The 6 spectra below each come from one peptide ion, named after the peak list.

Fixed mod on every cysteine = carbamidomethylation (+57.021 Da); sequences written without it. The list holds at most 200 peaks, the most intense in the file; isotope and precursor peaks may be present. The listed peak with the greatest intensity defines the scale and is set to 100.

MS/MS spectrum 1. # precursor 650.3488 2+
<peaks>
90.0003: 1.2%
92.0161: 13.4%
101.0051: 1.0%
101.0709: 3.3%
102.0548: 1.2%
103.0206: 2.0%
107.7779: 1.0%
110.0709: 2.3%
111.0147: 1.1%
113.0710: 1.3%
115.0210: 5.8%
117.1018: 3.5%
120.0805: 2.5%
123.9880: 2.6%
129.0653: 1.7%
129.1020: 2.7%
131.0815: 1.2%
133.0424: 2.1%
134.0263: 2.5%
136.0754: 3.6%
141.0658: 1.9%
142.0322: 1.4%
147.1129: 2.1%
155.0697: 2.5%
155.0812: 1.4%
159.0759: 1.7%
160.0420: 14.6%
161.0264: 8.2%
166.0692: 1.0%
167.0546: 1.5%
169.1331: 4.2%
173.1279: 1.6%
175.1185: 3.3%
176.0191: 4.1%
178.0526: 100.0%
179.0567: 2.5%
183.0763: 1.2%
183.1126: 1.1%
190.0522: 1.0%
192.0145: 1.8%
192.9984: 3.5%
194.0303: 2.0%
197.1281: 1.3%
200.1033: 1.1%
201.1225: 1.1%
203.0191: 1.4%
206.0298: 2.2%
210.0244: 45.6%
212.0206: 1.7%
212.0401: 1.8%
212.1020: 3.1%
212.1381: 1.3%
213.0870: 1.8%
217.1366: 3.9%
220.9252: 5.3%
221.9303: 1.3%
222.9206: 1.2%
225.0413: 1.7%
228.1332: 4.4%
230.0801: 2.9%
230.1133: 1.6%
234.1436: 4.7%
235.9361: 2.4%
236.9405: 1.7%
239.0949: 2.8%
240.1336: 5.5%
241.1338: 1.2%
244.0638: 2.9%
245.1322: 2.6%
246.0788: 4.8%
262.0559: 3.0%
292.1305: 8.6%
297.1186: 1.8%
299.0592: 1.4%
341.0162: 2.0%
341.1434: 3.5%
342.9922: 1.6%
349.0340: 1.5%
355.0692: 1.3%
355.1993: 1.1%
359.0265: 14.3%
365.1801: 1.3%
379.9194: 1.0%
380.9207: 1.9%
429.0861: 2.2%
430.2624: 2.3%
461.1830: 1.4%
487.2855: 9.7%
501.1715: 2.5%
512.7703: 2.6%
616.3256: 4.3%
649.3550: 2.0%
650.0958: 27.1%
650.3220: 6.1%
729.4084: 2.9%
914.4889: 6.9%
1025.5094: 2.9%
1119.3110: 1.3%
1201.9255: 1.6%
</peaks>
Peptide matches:
1. GTVQGQLQ[+0.9840]GPVSK (confidence 90%)
Modifications: deamidation on Q8 | Molecular formula: C55H94N16O20 | Monoisotopic mass: 1298.6830 Da | Precursor mass error: +0.0 ppm | Bonds covered: 8 of 12 | Taxon: Mus musculus
Ion assignments: 101.0709 is immonium Q, 129.1020 is y1-H2O, 131.0815 is a2, 141.0658 is b2-H2O, 147.1129 is y1, 159.0759 is b2, 234.1436 is y2, 240.1336 is b3-H2O, 430.2624 is y4, 487.2855 is y5, 512.7703 is y10-H2O++, 616.3256 is y6, 729.4084 is y7, 914.4889 is y9, 1025.5094 is y10-NH3

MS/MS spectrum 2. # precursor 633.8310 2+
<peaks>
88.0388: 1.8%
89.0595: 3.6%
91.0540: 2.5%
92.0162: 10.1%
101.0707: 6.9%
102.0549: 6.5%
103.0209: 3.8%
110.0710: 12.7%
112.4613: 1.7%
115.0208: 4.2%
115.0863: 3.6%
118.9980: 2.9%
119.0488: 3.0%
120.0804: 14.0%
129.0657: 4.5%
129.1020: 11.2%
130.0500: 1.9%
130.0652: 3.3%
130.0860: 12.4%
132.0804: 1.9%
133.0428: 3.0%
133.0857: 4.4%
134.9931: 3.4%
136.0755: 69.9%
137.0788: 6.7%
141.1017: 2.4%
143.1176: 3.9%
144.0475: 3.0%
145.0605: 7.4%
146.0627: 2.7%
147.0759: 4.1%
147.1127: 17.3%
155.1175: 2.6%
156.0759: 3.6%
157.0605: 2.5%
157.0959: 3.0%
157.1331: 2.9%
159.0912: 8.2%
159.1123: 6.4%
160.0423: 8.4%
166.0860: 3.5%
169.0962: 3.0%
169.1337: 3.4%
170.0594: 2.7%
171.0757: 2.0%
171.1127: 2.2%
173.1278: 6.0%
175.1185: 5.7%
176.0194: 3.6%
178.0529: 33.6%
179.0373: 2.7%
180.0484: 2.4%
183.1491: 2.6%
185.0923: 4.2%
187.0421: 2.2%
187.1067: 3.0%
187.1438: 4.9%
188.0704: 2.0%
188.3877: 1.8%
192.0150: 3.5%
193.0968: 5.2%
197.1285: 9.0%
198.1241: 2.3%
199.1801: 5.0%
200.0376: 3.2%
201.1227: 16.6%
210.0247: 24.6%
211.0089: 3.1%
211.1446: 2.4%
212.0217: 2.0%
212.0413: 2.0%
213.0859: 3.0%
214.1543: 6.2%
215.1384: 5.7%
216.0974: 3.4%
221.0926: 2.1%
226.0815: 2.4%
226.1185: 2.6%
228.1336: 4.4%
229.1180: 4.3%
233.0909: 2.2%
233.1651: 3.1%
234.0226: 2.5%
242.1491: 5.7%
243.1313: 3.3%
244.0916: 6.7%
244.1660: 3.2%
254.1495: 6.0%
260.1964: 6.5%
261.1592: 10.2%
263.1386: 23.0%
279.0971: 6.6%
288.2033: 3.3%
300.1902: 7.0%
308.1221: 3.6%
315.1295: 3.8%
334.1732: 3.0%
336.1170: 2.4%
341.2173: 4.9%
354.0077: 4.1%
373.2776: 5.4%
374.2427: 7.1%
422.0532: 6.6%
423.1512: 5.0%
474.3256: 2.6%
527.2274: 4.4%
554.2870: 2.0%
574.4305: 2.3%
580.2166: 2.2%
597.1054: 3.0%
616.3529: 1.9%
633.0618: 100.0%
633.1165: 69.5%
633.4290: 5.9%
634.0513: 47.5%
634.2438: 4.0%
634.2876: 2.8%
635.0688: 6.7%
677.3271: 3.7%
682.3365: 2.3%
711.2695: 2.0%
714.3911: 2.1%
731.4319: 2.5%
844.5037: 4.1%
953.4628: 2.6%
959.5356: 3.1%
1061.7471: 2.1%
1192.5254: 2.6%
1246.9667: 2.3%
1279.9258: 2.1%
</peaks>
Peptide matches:
1. SGYDLQETLIK (confidence 95%)
Modifications: none | Molecular formula: C56H91N13O20 | Monoisotopic mass: 1265.6503 Da | Precursor mass error: -2.3 ppm | Bonds covered: 8 of 10 | Taxon: Mus musculus
Ion assignments: 88.0388 is immonium D, 101.0707 is immonium Q, 102.0549 is immonium E, 129.1020 is y1-H2O, 130.0860 is y1-NH3, 136.0755 is immonium Y, 137.0788 is immonium Y iso1, 145.0605 is b2, 147.1127 is y1, 260.1964 is y2, 308.1221 is b3, 336.1170 is int. GYD, 373.2776 is y3, 423.1512 is b4, 474.3256 is y4, 714.3911 is y6-NH3, 731.4319 is y6, 844.5037 is y7, 959.5356 is y8

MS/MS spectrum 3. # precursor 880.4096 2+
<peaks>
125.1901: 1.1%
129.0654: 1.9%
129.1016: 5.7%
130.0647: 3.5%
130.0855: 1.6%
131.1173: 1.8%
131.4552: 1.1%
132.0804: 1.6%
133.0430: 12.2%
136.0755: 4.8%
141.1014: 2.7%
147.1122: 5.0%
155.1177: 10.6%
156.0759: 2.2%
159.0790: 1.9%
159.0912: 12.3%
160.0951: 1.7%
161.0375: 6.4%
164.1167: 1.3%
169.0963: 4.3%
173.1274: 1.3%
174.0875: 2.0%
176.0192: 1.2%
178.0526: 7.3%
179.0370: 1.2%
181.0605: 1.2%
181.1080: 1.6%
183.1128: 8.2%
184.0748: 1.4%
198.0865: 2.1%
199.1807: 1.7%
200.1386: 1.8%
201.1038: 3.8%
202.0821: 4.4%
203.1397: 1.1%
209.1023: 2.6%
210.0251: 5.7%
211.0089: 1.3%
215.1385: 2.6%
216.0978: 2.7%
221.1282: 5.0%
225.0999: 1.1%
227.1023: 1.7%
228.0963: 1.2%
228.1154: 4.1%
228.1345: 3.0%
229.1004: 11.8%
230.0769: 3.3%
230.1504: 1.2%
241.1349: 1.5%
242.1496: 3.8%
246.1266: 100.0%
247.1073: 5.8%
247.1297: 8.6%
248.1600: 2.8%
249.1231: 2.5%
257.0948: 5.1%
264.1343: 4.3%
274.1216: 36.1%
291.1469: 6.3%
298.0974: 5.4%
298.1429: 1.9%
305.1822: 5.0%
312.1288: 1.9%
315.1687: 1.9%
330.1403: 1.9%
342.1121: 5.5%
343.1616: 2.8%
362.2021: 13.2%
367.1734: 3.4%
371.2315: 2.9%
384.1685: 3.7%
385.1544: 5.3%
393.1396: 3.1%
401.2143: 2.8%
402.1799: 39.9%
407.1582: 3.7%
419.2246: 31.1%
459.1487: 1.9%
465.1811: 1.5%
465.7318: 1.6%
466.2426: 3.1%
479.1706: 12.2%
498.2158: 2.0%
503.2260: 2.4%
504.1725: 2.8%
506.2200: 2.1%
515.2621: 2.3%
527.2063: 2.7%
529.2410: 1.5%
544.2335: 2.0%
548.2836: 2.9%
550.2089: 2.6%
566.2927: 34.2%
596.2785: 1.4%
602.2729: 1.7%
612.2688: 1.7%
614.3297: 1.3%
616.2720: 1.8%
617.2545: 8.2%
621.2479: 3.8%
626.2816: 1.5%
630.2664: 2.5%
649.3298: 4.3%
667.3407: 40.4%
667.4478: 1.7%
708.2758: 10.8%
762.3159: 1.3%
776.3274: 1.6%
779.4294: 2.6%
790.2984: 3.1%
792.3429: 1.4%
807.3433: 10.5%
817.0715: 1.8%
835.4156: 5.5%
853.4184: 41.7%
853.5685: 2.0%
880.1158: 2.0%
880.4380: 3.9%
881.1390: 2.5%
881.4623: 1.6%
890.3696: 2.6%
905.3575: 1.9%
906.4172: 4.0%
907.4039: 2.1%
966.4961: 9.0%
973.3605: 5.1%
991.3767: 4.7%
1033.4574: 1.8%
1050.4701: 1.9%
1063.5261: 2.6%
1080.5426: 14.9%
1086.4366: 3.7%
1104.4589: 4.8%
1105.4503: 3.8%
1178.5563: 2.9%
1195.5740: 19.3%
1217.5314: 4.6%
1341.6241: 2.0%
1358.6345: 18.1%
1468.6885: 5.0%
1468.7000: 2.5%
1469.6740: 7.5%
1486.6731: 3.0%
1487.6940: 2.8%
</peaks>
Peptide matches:
1. CLQYASSPWTFGGGTK (confidence 99%)
Modifications: only the fixed ones | Molecular formula: C79H114N20O24S | Monoisotopic mass: 1758.8036 Da | Precursor mass error: +0.6 ppm | Bonds covered: 11 of 15 | Taxon: Mus musculus
Ion assignments: 129.1016 is y1-H2O, 130.0855 is y1-NH3, 133.0430 is a1, 136.0755 is immonium Y, 147.1122 is y1, 159.0912 is immonium W, 160.0951 is immonium W iso1, 198.0865 is int. GGT-H2O, 216.0978 is int. GGT, 221.1282 is int. TF-CO, 230.1504 is y2-H2O, 242.1496 is int. LQ, 246.1266 is a2, 247.1297 is a2 iso1, 248.1600 is y2, 249.1231 is int. TF, 274.1216 is b2, 305.1822 is y3, 343.1616 is int. ASSP, 362.2021 is y4, 384.1685 is b3-H2O, 385.1544 is b3-NH3, 401.2143 is y5-H2O, 402.1799 is b3, 419.2246 is y5, 548.2836 is y6-H2O, 566.2927 is y6, 649.3298 is y7-H2O, 667.3407 is y7, 835.4156 is y8-H2O, 853.4184 is y8, 890.3696 is b8-NH3, 907.4039 is b8, 1178.5563 is y12-NH3, 1195.5740 is y12, 1358.6345 is y13, 1468.6885 is y14-H2O, 1469.6740 is y14-NH3

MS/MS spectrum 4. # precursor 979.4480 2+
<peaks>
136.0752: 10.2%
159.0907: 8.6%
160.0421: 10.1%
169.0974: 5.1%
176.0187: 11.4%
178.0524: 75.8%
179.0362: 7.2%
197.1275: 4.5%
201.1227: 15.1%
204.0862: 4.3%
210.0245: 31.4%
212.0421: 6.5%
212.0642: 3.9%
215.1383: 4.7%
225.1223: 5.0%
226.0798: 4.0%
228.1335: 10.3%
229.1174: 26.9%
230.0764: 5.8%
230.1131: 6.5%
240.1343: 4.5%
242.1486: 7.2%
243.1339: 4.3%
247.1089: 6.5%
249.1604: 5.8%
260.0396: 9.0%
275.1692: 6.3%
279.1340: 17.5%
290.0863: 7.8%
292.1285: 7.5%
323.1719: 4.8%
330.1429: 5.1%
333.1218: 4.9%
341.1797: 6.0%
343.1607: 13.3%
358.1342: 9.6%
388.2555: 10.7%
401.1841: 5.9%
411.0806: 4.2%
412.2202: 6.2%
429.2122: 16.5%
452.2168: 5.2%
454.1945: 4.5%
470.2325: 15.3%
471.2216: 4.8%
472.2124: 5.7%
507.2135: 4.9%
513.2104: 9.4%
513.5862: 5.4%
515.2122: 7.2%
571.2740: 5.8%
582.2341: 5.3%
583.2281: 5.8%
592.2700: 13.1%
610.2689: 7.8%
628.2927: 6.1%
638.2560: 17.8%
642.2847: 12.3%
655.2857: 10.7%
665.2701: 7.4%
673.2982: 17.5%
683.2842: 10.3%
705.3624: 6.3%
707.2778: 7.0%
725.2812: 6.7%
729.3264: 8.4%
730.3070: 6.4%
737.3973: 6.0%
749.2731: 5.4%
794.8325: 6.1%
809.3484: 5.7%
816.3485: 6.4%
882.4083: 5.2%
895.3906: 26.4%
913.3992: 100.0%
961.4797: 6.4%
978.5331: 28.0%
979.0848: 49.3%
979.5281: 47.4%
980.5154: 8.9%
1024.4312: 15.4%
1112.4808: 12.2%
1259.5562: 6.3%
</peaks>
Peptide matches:
1. VELNDQFAQPSSGDGHSGL (confidence 99%)
Modifications: none | Molecular formula: C82H124N24O32 | Monoisotopic mass: 1956.8813 Da | Precursor mass error: +0.1 ppm | Bonds covered: 9 of 18 | Taxon: Mus musculus
Ion assignments: 201.1227 is a2, 229.1174 is b2, 230.0764 is int. GDG, 343.1607 is int. LND, 358.1342 is int. NDQ, 452.2168 is y5-H2O, 470.2325 is y5, 471.2216 is int. LNDQ, 571.2740 is b5, 642.2847 is y7, 729.3264 is y8, 816.3485 is y9, 895.3906 is y10-H2O, 913.3992 is y10, 1024.4312 is y11-NH3, 1112.4808 is y12, 1259.5562 is y13

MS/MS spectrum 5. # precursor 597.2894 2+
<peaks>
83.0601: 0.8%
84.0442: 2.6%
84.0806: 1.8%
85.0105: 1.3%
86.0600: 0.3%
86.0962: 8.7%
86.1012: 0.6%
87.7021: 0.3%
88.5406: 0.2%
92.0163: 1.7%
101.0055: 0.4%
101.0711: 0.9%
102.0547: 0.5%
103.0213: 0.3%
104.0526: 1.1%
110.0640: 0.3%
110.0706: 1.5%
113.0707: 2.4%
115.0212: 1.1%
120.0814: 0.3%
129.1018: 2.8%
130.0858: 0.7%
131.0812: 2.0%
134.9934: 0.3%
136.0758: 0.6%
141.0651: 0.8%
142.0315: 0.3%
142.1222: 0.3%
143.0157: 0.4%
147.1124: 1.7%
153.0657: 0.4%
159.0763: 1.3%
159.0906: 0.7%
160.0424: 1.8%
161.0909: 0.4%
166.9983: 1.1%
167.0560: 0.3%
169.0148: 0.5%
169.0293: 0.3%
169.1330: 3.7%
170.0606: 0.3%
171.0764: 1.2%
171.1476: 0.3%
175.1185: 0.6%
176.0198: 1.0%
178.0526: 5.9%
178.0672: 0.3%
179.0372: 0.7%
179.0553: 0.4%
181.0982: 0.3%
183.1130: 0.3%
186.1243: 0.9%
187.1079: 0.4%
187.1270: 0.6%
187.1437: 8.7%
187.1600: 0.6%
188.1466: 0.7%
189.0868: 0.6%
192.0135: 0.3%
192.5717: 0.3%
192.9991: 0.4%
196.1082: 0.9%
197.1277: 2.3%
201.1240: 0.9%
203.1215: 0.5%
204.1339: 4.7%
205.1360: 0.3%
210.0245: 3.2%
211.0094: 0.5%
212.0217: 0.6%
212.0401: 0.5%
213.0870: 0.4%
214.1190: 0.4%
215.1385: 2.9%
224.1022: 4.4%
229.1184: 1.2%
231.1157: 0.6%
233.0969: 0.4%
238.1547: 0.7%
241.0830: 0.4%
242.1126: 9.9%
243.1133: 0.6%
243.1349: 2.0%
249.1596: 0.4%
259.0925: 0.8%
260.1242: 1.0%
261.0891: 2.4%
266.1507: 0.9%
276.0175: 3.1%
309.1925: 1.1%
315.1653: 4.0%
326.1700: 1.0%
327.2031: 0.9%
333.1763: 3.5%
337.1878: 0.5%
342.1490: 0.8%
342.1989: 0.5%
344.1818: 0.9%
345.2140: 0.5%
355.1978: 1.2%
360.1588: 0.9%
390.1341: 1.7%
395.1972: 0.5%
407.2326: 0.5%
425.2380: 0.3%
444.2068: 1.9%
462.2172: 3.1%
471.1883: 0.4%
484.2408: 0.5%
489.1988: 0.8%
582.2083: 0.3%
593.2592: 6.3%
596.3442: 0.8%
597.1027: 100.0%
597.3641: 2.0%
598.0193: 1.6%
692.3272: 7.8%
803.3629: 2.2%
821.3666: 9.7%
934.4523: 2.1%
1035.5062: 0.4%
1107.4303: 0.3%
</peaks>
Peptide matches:
1. ASTIEVMEEGK (confidence 99%)
Modifications: none | Molecular formula: C49H84N12O20S | Monoisotopic mass: 1192.5646 Da | Precursor mass error: -0.3 ppm | Bonds covered: 9 of 10 | Taxon: Mus musculus
Ion assignments: 84.0442 is immonium E-H2O, 84.0806 is immonium K-NH3, 86.0962 is immonium L/I, 102.0547 is immonium E, 104.0526 is immonium M, 129.1018 is y1-H2O, 130.0858 is y1-NH3, 131.0812 is a2, 141.0651 is b2-H2O, 147.1124 is y1, 159.0763 is b2, 161.0909 is int. ST-CO, 171.0764 is int. ST-H2O, 186.1243 is y2-H2O, 187.1079 is y2-NH3, 187.1437 is int. TI-CO, 188.1466 is int. TI-CO iso1, 189.0868 is int. ST, 197.1277 is int. TI-H2O, 201.1240 is int. EV-CO, 203.1215 is int. VM-CO, 204.1339 is y2, 205.1360 is y2 iso1, 215.1385 is int. TI, 229.1184 is int. EV, 231.1157 is int. VM, 233.0969 is int. ME-CO, 241.0830 is int. EE-H2O, 242.1126 is b3-H2O, 243.1133 is b3-H2O iso1, 243.1349 is int. IE, 259.0925 is int. EE, 260.1242 is b3, 261.0891 is int. ME, 315.1653 is y3-H2O, 326.1700 is int. TIE-H2O, 333.1763 is y3, 342.1490 is int. EVM-H2O, 342.1989 is int. IEV, 344.1818 is int. TIE, 355.1978 is b4-H2O, 360.1588 is int. EVM, 390.1341 is int. MEE, 444.2068 is y4-H2O, 462.2172 is y4, 484.2408 is b5-H2O, 489.1988 is int. EVME, 593.2592 is y5, 692.3272 is y6, 803.3629 is y7-H2O, 821.3666 is y7, 934.4523 is y8, 1035.5062 is y9

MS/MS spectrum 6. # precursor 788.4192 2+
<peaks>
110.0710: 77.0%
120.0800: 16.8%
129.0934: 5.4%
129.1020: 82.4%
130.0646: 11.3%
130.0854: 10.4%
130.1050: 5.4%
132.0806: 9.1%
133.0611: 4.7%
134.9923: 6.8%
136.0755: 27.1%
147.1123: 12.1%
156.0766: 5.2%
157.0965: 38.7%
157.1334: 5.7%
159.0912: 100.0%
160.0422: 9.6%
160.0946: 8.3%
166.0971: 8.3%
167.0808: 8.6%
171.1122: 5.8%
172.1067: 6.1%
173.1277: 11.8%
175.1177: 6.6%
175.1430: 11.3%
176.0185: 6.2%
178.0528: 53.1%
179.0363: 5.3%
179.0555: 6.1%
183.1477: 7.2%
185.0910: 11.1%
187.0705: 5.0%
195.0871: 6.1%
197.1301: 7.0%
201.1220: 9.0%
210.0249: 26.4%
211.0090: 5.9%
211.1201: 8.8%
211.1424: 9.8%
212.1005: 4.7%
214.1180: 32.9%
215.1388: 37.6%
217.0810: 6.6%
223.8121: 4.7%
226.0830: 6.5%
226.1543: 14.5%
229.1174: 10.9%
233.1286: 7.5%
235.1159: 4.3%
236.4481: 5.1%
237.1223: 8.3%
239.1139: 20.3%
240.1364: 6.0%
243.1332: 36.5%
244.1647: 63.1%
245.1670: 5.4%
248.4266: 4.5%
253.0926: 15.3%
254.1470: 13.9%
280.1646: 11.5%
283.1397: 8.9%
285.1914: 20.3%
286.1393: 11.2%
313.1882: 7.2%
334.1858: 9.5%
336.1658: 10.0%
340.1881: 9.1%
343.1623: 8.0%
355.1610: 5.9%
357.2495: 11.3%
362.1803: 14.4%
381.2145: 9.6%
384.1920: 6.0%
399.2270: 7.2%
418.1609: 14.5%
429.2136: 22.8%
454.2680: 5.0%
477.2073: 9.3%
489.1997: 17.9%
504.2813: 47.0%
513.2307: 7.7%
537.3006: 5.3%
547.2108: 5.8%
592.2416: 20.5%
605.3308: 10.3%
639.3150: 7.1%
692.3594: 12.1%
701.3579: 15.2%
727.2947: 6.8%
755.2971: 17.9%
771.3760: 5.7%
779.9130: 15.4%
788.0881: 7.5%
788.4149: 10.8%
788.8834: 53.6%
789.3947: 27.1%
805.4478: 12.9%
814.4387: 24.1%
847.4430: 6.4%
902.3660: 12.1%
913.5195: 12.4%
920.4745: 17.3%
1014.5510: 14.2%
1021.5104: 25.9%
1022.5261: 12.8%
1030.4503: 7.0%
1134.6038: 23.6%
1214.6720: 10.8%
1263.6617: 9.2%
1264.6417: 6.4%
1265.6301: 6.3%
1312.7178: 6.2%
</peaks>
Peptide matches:
1. GVGVELTDLSTPYPK (confidence 99%)
Modifications: none | Molecular formula: C71H114N16O24 | Monoisotopic mass: 1574.8192 Da | Precursor mass error: +3.0 ppm | Bonds covered: 12 of 14 | Taxon: Mus musculus
Ion assignments: 129.1020 is a2, 130.0854 is y1-NH3, 130.1050 is a2 iso1, 136.0755 is immonium Y, 147.1123 is y1, 157.0965 is b2, 214.1180 is b3, 226.1543 is y2-H2O, 244.1647 is y2, 245.1670 is y2 iso1, 285.1914 is a4, 286.1393 is int. GVE, 313.1882 is b4, 504.2813 is y4, 537.3006 is b6-H2O, 605.3308 is y5, 692.3594 is y6, 701.3579 is y13-H2O++, 771.3760 is b8, 779.9130 is precursor-NH3++, 788.4149 is precursor++, 805.4478 is y7, 920.4745 is y8, 1021.5104 is y9, 1134.6038 is y10, 1263.6617 is y11

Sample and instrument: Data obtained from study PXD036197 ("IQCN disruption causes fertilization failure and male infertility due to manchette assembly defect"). The origin of the sample is Mus musculus. The digestion used trypsin. For these measurements the instrument was Q Exactive HF. The software merged each recognised isotope cluster into one peak at charge 1.